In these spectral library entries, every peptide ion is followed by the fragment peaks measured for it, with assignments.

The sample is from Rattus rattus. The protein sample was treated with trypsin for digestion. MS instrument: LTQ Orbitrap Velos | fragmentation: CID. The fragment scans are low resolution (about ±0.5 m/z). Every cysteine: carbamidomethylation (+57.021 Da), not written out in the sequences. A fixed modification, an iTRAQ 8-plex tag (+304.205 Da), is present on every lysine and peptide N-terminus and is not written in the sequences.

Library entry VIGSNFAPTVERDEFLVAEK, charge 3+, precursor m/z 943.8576
305.4; 6%
376.4; 12%
404.4; 50% <b1>
405.4; 7% <b1 13C>
451.4; 25% <y1>
489.5; 6% <a2>
517.4; 25% <b2>
574.4; 7% <b3>
580.4; 10% <y2>
651.4; 26% <y3>
652.5; 7% <y3 13C>
705.9; 10%
706.6; 5%
750.5; 14% <y4>
775.5; 11% <b5>
845.9; 12% <b13++>
846.7; 14%
863.7; 6% <y5>
894.8; 5%
910.4; 13%
911.4; 13%
919.3; 9% <y13++>
984.2; 11% <b15++>
985.3; 6%
993.7; 21% <b7>
994.7; 16% <b7 13C>
1010.7; 12% <y6>
1011.7; 8% <y6 13C>
1026.9; 7%
1028.0; 6%
1028.9; 5%
1040.9; 17% <b16++>
1041.6; 6%
1090.1; 15% <b17++>
1090.8; 28%
1126.3; 9%
1129.1; 6%
1139.8; 12% <y7>
1140.7; 11%
1157.4; 58% <y18++>
1158.1; 13%
1158.7; 11%
1190.0; 13% <b19++>
1190.9; 24%
1191.7; 6% <b9>
1198.9; 6%
1205.4; 7%
1213.9; 100% <y19++>
1214.8; 39%
1254.5; 18%
1255.4; 16%
1263.4; 94%
1264.4; 53%
1305.0; 9%
1306.0; 25%
1306.9; 24%
1333.9; 7%
1335.0; 13%
1343.0; 10%
1344.0; 17%
1344.8; 12%
1345.9; 6%
1386.8; 7%
1387.7; 7%
Certainty: 99%

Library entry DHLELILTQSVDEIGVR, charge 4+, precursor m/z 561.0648
175.2; 4% <y1>
212.2; 3%
245.2; 4%
274.3; 6% <y2>
331.3; 37% <y3>
332.3; 5%
394.3; 5% <y7++>
408.0; 5%
424.0; 2%
437.9; 5% <y8++>
444.4; 20% <y4>
445.5; 4% <y4 13C>
447.6; 2%
450.7; 6%
451.4; 3%
456.8; 13% <b5++>
457.6; 3%
470.5; 2%
473.7; 2%
479.8; 37%
485.7; 11%
499.3; 4%
501.9; 2%
503.6; 5%
507.0; 2%
509.3; 2%
513.0; 58%
513.8; 5%
518.8; 3%
525.5; 2%
569.9; 25% <b7++>
573.4; 17% <y5>
574.5; 3% <y5 13C>
594.0; 2%
600.2; 8% <y11-H2O++>
611.5; 20% <b8-H2O++>
620.5; 12% <b8++>
628.7; 3%
637.9; 21%
656.9; 19%
660.4; 2%
670.5; 5%
675.6; 9% <b9-H2O++>
684.7; 18% <b9++>
688.5; 100% <y6>
689.6; 36% <y6 13C>
690.6; 2%
710.4; 2%
719.1; 46% <b10-H2O++>
728.1; 22% <b10++>
768.7; 10% <b11-H2O++>
777.4; 2%
778.1; 3%
787.6; 15% <y7>
788.5; 5% <y7 13C>
789.7; 2%
835.2; 8% <b12++>
874.6; 15% <y8>
875.7; 4% <y8 13C>
882.1; 2%
890.8; 3%
899.9; 22% <b13++>
984.7; 7%
1025.7; 2% <b6>
Certainty: 99%

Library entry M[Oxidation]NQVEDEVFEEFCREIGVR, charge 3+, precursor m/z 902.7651
388.3; 13%
444.4; 20% <y4>
452.3; 7% <b1>
519.0; 11% <y8++>
573.4; 6% <y5>
583.5; 17% <y9++>
630.4; 8%
712.6; 5%
729.5; 6% <y6>
771.2; 21% <y12++ or b10++>
827.4; 8%
835.8; 62% <y13++ or b11++>
836.5; 12%
837.2; 5%
858.3; 10%
872.5; 9% <y7-NH3>
875.4; 6%
876.1; 22%
948.7; 6%
957.8; 10% <y15++>
973.6; 21%
974.5; 9%
1007.2; 14% <y16++>
1008.1; 6%
1019.5; 6%
1037.5; 11% <b6>
1062.8; 8%
1071.2; 6% <y17++>
1100.3; 18%
1101.3; 7%
1102.5; 11%
1119.6; 9%
1128.2; 30% <y18++>
1129.2; 15%
1132.2; 10% <b15++>
1133.2; 7%
1148.5; 9% <b7-H2O or y9-NH3>
1156.8; 12%
1160.9; 6%
1161.7; 10%
1166.6; 6% <b7>
1169.8; 100%
1170.7; 52%
1184.9; 8%
1185.5; 6%
1186.2; 6%
1201.7; 25%
1202.7; 17%
1211.9; 7%
1212.7; 19%
1213.6; 7%
1234.8; 13%
1240.2; 13%
1241.4; 7%
1242.4; 9%
1243.3; 7%
1247.8; 5%
1248.8; 11%
1249.7; 12%
1250.9; 12%
1251.9; 10%
1267.6; 5%
1284.2; 5%
1424.7; 7% <y11-NH3>
Certainty: 99%

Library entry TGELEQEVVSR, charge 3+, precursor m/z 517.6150
175.1; 6% <y1>
226.1; 5%
240.1; 5%
243.2; 6%
258.1; 9%
262.2; 34% <y2>
263.2; 3%
305.3; 3%
325.3; 3%
350.4; 13% <y6-H2O++>
353.3; 8%
359.4; 10% <y6++>
361.3; 55% <y3>
362.3; 8% <y3 13C>
369.2; 3%
371.3; 3%
406.2; 11% <b1>
408.9; 5%
415.4; 6%
417.9; 34% <b5++>
424.1; 6%
460.3; 55% <y4>
461.3; 12% <y4 13C>
462.7; 3%
463.4; 4% <b2>
468.2; 3%
471.6; 3%
472.6; 5%
473.4; 3%
480.4; 9% <y8++>
481.9; 14% <b6++>
530.2; 3%
537.5; 10% <b7-H2O++>
546.4; 100% <b7++>
572.6; 3%
581.7; 7%
582.3; 4%
587.1; 5%
589.3; 43% <y5>
590.3; 10% <y5 13C>
592.3; 47% <b3>
593.3; 7% <b3 13C>
596.0; 80% <b8++>
601.6; 2%
624.0; 3%
636.9; 4%
645.5; 64% <b9++>
680.2; 4%
689.0; 25% <b10++>
700.4; 4% <y6-NH3>
705.4; 37% <b4>
706.4; 7% <b4 13C>
717.4; 36% <y6>
718.4; 12% <y6 13C>
787.3; 2%
829.5; 3% <y7-NH3>
833.8; 2%
834.5; 21% <b5>
835.5; 7% <b5 13C>
846.4; 7% <y7>
847.6; 3% <y7 13C>
962.5; 6% <b6>
1091.6; 14% <b7>
1092.5; 6% <b7 13C>
Certainty: 99%

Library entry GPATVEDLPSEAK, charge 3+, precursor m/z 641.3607
201.2; 4%
219.2; 4%
296.2; 8%
305.4; 4%
356.7; 4%
362.4; 7% <b1>
385.2; 6%
388.4; 4%
409.4; 10%
418.4; 81% <y5++>
430.4; 4% <b6++>
451.4; 35% <y1>
452.3; 4% <y1 13C>
467.3; 6%
474.7; 5%
477.3; 12%
478.5; 11%
487.8; 34% <b7++>
522.3; 38% <y2>
523.3; 5%
530.3; 8% <b3>
532.3; 5% <y7++>
544.4; 25% <b8++>
548.4; 13%
592.9; 6% <b9++>
596.4; 5%
612.4; 5%
613.4; 18% <b4-H2O>
614.4; 10%
615.3; 4%
651.5; 8% <y3>
670.3; 4%
692.0; 14% <b11-H2O++>
700.8; 4% <b11++>
730.5; 14% <b5>
736.6; 12% <b12++>
738.5; 14% <y4>
747.4; 11%
748.6; 8%
749.5; 4%
774.4; 10%
775.6; 11%
776.6; 5%
809.7; 15%
817.5; 10% <y5-H2O>
822.3; 10%
823.1; 8%
834.6; 6%
835.5; 100% <y5>
836.5; 27% <y5 13C>
843.3; 4%
851.8; 5%
852.7; 13%
857.8; 13%
858.6; 9%
859.5; 8%
893.3; 17%
894.2; 12%
973.6; 7%
974.5; 65% <b7>
975.5; 18% <b7 13C>
1086.9; 7%
1087.6; 66% <b8>
1088.6; 25% <b8 13C>
Certainty: 99%